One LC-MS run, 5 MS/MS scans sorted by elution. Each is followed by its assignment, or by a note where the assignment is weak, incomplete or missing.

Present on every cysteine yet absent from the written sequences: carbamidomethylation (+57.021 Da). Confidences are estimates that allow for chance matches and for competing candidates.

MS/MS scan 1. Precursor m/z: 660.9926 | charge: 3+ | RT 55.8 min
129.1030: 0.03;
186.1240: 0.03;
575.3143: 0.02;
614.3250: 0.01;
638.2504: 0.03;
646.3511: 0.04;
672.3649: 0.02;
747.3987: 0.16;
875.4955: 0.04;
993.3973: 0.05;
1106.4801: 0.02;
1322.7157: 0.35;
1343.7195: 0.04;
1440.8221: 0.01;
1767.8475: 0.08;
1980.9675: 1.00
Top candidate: NVDGHDPEEIKTAIDTAR
Posterior probability: 90%
Not ruled out: none
Modified residues: none
Precursor mass error: +0.6 ppm
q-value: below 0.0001
Explained peaks:
129.1030: 0.03 none;
186.1240: 0.03 a2+;
575.3143: 0.02 y5+;
614.3250: 0.01 none;
638.2504: 0.03 b6+;
646.3511: 0.04 y6+;
672.3649: 0.02 y12++;
747.3987: 0.16 y7+;
875.4955: 0.04 y8+;
993.3973: 0.05 b9+;
1106.4801: 0.02 b10+;
1322.7157: 0.35 none;
1343.7195: 0.04 y12+;
1440.8221: 0.01 none;
1767.8475: 0.08 y16+;
1980.9675: 1.00 precursor+

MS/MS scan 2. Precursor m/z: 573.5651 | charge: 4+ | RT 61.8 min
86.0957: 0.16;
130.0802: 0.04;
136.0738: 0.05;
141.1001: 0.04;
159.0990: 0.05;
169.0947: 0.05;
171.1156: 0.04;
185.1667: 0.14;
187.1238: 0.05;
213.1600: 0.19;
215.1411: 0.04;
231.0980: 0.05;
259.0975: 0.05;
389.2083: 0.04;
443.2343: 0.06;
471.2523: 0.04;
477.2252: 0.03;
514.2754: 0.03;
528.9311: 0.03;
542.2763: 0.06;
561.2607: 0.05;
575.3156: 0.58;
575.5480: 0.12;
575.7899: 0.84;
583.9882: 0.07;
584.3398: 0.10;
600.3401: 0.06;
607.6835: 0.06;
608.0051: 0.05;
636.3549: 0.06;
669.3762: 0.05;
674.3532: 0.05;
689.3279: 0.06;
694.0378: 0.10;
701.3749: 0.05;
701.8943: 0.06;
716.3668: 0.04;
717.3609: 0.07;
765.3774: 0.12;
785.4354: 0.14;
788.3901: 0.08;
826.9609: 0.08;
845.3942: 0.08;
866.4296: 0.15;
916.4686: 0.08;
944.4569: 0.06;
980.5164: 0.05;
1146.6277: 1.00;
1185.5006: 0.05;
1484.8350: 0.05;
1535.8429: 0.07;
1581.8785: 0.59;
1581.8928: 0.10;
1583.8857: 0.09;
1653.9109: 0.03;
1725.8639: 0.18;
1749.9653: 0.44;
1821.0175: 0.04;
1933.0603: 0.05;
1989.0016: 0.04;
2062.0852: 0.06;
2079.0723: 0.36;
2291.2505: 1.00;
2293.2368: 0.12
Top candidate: VLEEAPAPGLDEKARQEVLAR
Posterior probability: 35%
Not ruled out: VLEEAPAPGIDEKARQEVLAR (35%); VLEEAPAPGIDEQARKEVLAR (15%)
Explained peaks under the best match:
86.0957: 0.16 imm(L/I);
130.0802: 0.04 none;
136.0738: 0.05 none;
141.1001: 0.04 none;
159.0990: 0.05 none;
169.0947: 0.05 none;
171.1156: 0.04 none;
185.1667: 0.14 a2+;
187.1238: 0.05 none;
213.1600: 0.19 b2+;
215.1411: 0.04 none;
231.0980: 0.05 none;
259.0975: 0.05 none;
389.2083: 0.04 none;
443.2343: 0.06 none;
471.2523: 0.04 b4+;
477.2252: 0.03 none;
514.2754: 0.03 none;
528.9311: 0.03 none;
542.2763: 0.06 b5+;
561.2607: 0.05 none;
575.3156: 0.58 none;
575.5480: 0.12 none;
575.7899: 0.84 none;
583.9882: 0.07 y16+++;
584.3398: 0.10 none;
600.3401: 0.06 y10++;
607.6835: 0.06 none;
608.0051: 0.05 none;
636.3549: 0.06 none;
669.3762: 0.05 none;
674.3532: 0.05 none;
689.3279: 0.06 none;
694.0378: 0.10 none;
701.3749: 0.05 none;
701.8943: 0.06 none;
716.3668: 0.04 none;
717.3609: 0.07 none;
765.3774: 0.12 none;
785.4354: 0.14 none;
788.3901: 0.08 none;
826.9609: 0.08 y15++;
845.3942: 0.08 none;
866.4296: 0.15 none;
916.4686: 0.08 none;
944.4569: 0.06 none;
980.5164: 0.05 none;
1146.6277: 1.00 none;
1185.5006: 0.05 none;
1484.8350: 0.05 y13+;
1535.8429: 0.07 none;
1581.8785: 0.59 y14+;
1581.8928: 0.10 none;
1583.8857: 0.09 none;
1653.9109: 0.03 none;
1725.8639: 0.18 none;
1749.9653: 0.44 y16+;
1821.0175: 0.04 y17+;
1933.0603: 0.05 none;
1989.0016: 0.04 none;
2062.0852: 0.06 y19-NH3+;
2079.0723: 0.36 y19+;
2291.2505: 1.00 precursor+;
2293.2368: 0.12 none

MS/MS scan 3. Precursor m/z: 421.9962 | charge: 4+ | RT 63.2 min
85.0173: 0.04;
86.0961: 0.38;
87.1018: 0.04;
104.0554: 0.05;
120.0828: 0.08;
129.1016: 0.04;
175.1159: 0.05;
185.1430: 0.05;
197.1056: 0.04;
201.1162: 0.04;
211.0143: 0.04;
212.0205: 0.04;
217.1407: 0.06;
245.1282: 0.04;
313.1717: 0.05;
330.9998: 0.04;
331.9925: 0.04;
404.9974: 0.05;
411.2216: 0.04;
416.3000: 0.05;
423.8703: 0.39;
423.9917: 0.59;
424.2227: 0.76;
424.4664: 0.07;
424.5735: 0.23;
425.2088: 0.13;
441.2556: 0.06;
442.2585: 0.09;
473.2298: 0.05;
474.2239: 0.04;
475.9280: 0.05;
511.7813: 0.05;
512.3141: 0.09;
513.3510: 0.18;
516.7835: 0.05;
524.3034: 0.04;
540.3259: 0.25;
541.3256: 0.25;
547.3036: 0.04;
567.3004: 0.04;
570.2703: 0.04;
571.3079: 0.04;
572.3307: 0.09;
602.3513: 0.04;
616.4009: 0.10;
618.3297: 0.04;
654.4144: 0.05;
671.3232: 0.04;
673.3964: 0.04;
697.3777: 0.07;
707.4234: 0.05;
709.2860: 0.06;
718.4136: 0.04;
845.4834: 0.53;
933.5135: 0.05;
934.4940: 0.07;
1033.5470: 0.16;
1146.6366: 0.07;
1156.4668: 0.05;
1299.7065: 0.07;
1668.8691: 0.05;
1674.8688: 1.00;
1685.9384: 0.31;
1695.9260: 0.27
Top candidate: GRLNVLVNTFGKNPR
Posterior probability: 90%
Not ruled out: none
Modified residues: none
Precursor mass error: +1.4 ppm
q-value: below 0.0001
Explained peaks:
85.0173: 0.04 none;
86.0961: 0.38 imm(L/I);
87.1018: 0.04 none;
104.0554: 0.05 none;
120.0828: 0.08 imm(F);
129.1016: 0.04 none;
175.1159: 0.05 y1+;
185.1430: 0.05 none;
197.1056: 0.04 b2-NH3+;
201.1162: 0.04 none;
211.0143: 0.04 none;
212.0205: 0.04 none;
217.1407: 0.06 none;
245.1282: 0.04 none;
313.1717: 0.05 none;
330.9998: 0.04 none;
331.9925: 0.04 none;
404.9974: 0.05 none;
411.2216: 0.04 none;
416.3000: 0.05 none;
423.8703: 0.39 none;
423.9917: 0.59 none;
424.2227: 0.76 b4-NH3+;
424.4664: 0.07 none;
424.5735: 0.23 none;
425.2088: 0.13 none;
441.2556: 0.06 b4+;
442.2585: 0.09 none;
473.2298: 0.05 none;
474.2239: 0.04 none;
475.9280: 0.05 none;
511.7813: 0.05 none;
512.3141: 0.09 none;
513.3510: 0.18 none;
516.7835: 0.05 y9++;
524.3034: 0.04 none;
540.3259: 0.25 b5+;
541.3256: 0.25 none;
547.3036: 0.04 none;
567.3004: 0.04 none;
570.2703: 0.04 none;
571.3079: 0.04 none;
572.3307: 0.09 none;
602.3513: 0.04 none;
616.4009: 0.10 none;
618.3297: 0.04 none;
654.4144: 0.05 none;
671.3232: 0.04 none;
673.3964: 0.04 none;
697.3777: 0.07 none;
707.4234: 0.05 none;
709.2860: 0.06 none;
718.4136: 0.04 y6+;
845.4834: 0.53 none;
933.5135: 0.05 none;
934.4940: 0.07 none;
1033.5470: 0.16 none;
1146.6366: 0.07 none;
1156.4668: 0.05 none;
1299.7065: 0.07 none;
1668.8691: 0.05 none;
1674.8688: 1.00 none;
1685.9384: 0.31 none;
1695.9260: 0.27 none

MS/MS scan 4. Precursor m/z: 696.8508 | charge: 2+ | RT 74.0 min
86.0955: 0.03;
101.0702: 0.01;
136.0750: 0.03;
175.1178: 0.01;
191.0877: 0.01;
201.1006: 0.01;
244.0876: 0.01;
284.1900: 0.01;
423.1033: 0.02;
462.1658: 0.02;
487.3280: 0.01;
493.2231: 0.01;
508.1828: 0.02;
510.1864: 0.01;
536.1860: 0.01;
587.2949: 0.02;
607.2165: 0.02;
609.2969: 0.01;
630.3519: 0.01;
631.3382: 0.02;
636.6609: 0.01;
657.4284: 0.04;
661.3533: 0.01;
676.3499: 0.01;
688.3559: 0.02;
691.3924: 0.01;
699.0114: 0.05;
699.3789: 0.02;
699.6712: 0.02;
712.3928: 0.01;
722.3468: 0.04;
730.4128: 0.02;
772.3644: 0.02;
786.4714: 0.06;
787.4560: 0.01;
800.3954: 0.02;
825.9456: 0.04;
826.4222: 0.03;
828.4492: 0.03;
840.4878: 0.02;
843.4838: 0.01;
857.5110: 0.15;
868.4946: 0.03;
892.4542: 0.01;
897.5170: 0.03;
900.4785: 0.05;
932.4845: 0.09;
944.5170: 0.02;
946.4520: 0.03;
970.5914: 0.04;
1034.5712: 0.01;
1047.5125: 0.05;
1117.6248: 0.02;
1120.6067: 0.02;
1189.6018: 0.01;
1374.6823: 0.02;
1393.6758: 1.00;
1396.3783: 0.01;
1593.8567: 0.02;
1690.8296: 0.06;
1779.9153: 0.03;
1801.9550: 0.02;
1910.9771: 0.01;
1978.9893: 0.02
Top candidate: CDM(+15.99)IAEGIIGAVK
Posterior probability: 90%
Not ruled out: none
Modified residues: oxidation on M3
Precursor mass error: +5.9 ppm
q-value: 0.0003
Explained peaks:
86.0955: 0.03 imm(L/I);
101.0702: 0.01 none;
136.0750: 0.03 none;
175.1178: 0.01 none;
191.0877: 0.01 none;
201.1006: 0.01 none;
244.0876: 0.01 none;
284.1900: 0.01 none;
423.1033: 0.02 b3+;
462.1658: 0.02 none;
487.3280: 0.01 y5+;
493.2231: 0.01 none;
508.1828: 0.02 none;
510.1864: 0.01 none;
536.1860: 0.01 b4+;
587.2949: 0.02 none;
607.2165: 0.02 b5+;
609.2969: 0.01 none;
630.3519: 0.01 none;
631.3382: 0.02 none;
636.6609: 0.01 none;
657.4284: 0.04 y7+;
661.3533: 0.01 none;
676.3499: 0.01 none;
688.3559: 0.02 none;
691.3924: 0.01 none;
699.0114: 0.05 none;
699.3789: 0.02 none;
699.6712: 0.02 none;
712.3928: 0.01 none;
722.3468: 0.04 none;
730.4128: 0.02 none;
772.3644: 0.02 none;
786.4714: 0.06 y8+;
787.4560: 0.01 none;
800.3954: 0.02 none;
825.9456: 0.04 none;
826.4222: 0.03 none;
828.4492: 0.03 none;
840.4878: 0.02 y9-NH3+;
843.4838: 0.01 none;
857.5110: 0.15 y9+;
868.4946: 0.03 none;
892.4542: 0.01 none;
897.5170: 0.03 none;
900.4785: 0.05 none;
932.4845: 0.09 none;
944.5170: 0.02 none;
946.4520: 0.03 none;
970.5914: 0.04 y10+;
1034.5712: 0.01 none;
1047.5125: 0.05 none;
1117.6248: 0.02 y11+;
1120.6067: 0.02 none;
1189.6018: 0.01 none;
1374.6823: 0.02 none;
1393.6758: 1.00 none;
1396.3783: 0.01 none;
1593.8567: 0.02 none;
1690.8296: 0.06 none;
1779.9153: 0.03 none;
1801.9550: 0.02 none;
1910.9771: 0.01 none;
1978.9893: 0.02 none

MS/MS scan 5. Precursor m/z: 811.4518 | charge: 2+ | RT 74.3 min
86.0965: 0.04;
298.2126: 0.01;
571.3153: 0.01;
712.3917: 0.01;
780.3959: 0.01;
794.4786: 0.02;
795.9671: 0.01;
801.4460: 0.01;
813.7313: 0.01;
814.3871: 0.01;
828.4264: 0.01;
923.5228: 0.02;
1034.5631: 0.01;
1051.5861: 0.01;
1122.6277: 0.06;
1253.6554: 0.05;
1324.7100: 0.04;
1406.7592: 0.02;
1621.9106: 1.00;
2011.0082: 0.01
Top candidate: LAIAMAQEGGIGIIHK
Posterior probability: 90%
Not ruled out: none
Modified residues: none
Precursor mass error: -8.1 ppm
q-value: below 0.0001
Explained peaks:
86.0965: 0.04 imm(L/I);
298.2126: 0.01 b3+;
571.3153: 0.01 none;
712.3917: 0.01 none;
780.3959: 0.01 none;
794.4786: 0.02 y8+;
795.9671: 0.01 none;
801.4460: 0.01 none;
813.7313: 0.01 none;
814.3871: 0.01 none;
828.4264: 0.01 b8+;
923.5228: 0.02 y9+;
1034.5631: 0.01 y10-NH3+;
1051.5861: 0.01 y10+;
1122.6277: 0.06 y11+;
1253.6554: 0.05 y12+;
1324.7100: 0.04 y13+;
1406.7592: 0.02 none;
1621.9106: 1.00 precursor+;
2011.0082: 0.01 none

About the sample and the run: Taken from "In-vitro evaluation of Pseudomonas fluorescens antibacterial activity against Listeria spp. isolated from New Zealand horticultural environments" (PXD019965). Organism(s): Pseudomonas fluorescens. Pseudomonas fluorescens isolates from an apple packhouse that inhibit Listeria on solid media were profiled by whole-cell lysate proteomics to compare secretion system proteins, especially the type VI secretion system, among strains. Four strains were analysed. Sample conditions: material: cells; medium: BHI broth; time: 24 h growth; extract: whole-cell lysate, tryptic digest. Proteolytic enzyme: trypsin. Instrument used: TripleTOF 6600.